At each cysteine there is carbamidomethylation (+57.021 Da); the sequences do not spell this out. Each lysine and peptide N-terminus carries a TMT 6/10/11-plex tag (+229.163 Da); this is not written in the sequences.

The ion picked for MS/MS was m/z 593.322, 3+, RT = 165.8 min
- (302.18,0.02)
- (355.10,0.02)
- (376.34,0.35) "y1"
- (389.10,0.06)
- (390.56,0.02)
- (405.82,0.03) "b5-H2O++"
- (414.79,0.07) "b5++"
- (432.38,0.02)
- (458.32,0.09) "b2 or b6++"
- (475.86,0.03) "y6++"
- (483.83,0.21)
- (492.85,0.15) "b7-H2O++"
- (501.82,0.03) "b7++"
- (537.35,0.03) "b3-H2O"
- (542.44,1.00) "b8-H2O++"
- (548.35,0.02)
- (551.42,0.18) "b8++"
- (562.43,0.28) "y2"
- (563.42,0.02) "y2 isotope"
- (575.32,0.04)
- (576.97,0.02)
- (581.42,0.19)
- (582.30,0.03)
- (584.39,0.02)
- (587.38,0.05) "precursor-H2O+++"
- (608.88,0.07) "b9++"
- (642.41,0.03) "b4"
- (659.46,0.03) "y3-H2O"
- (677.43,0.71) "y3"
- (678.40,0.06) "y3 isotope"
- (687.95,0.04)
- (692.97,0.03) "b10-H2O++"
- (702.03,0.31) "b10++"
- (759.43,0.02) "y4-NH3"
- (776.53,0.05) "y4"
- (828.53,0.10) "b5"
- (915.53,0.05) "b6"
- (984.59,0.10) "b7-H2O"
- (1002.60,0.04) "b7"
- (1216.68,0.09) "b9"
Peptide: DLPSWSSVDWK - confident
Molecular formula: C77[13C]8H126N16[15N]2O23
Monoisotopic mass: 1776.9452 Da
Share of listed intensity explained: 85%
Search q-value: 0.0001
Taxon: Homo sapiens
Measured neutral mass: 1776.944 Da
Stretches of unproven order: D1-S4

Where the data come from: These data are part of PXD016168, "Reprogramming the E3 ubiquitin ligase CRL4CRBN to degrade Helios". The sample was taken from Homo sapiens. Digestion was done with trypsin. Run on Orbitrap Fusion Lumos, fragmented with CID. Expect fragment mass errors of up to 0.5 m/z.